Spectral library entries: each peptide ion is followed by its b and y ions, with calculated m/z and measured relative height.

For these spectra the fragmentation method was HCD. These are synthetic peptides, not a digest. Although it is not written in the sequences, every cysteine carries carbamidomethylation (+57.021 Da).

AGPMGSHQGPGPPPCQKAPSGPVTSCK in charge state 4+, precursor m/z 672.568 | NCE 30
129.066 : 118 (b(2))
147.113 : 59 (y(1))
226.119 : 250 (b(3))
307.143 : 88 (y(2))
319.639 : 103 (b(7)^2)
346.176 : 15 (y(6)^2)
357.159 : 15 (b(4))
394.175 : 103 (y(3))
412.179 : 15 (b(9)^2)
466.729 : 206 (y(9)^2)
489.217 : 88 (b(11)^2)
495.223 : 118 (y(4))
502.247 : 118 (y(10)^2)
537.743 : 74 (b(12)^2)
538.597 : 118 (y(15)^3)
566.295 : 29 (y(11)^2)
570.948 : 294 (y(16)^3)
586.269 : 29 (b(13)^2)
594.292 : 15 (y(5))
622.306 : 118 (y(18)^3)
638.271 : 103 (b(7))
641.313 : 618 (y(19)^3)
666.309 : 29 (b(21)^3)
691.344 : 147 (y(6))
710.340 : 74 (y(13)^2)
729.686 : 74 (y(21)^3)
748.366 : 118 (y(7))
758.697 : 44 (y(22)^3)
758.866 : 485 (y(14)^2)
777.704 : 529 (y(23)^3)
807.392 : 1000 (y(15)^2)
821.384 : 338 (y(24)^3)
823.352 : 147 (b(9))
835.398 : 88 (y(8))
853.735 : 206 (y(25)^3)
855.919 : 382 (y(16)^2)
872.742 : 74 (y(26)^3)
884.429 : 206 (y(17)^2)
932.451 : 971 (y(9))
932.956 : 206 (y(18)^2)
961.467 : 294 (y(19)^2)
977.426 : 250 (b(11))
1003.488 : 279 (y(10))
1025.496 : 29 (y(20)^2)
1131.583 : 29 (y(11))

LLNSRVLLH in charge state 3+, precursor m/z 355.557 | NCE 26
156.077 : 750 (y(1))
227.175 : 40 (b(2))
269.161 : 80 (y(2))
362.727 : 40 (y(6)^2)
382.245 : 40 (y(3))
419.748 : 840 (y(7)^2)
476.290 : 1000 (y(8)^2)
683.420 : 320 (b(6))
724.446 : 40 (y(6))
796.504 : 270 (b(7))
838.489 : 30 (y(7))

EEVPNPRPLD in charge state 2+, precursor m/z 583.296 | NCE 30
134.045 : 10 (y(1))
259.092 : 570 (b(2))
344.182 : 30 (y(3))
358.161 : 70 (b(3))
404.719 : 520 (y(7)^2)
454.253 : 70 (y(8)^2)
500.283 : 10 (y(4))
597.336 : 350 (y(5))
711.378 : 90 (y(6))
808.431 : 1000 (y(7))
822.410 : 20 (b(7))
907.500 : 70 (y(8))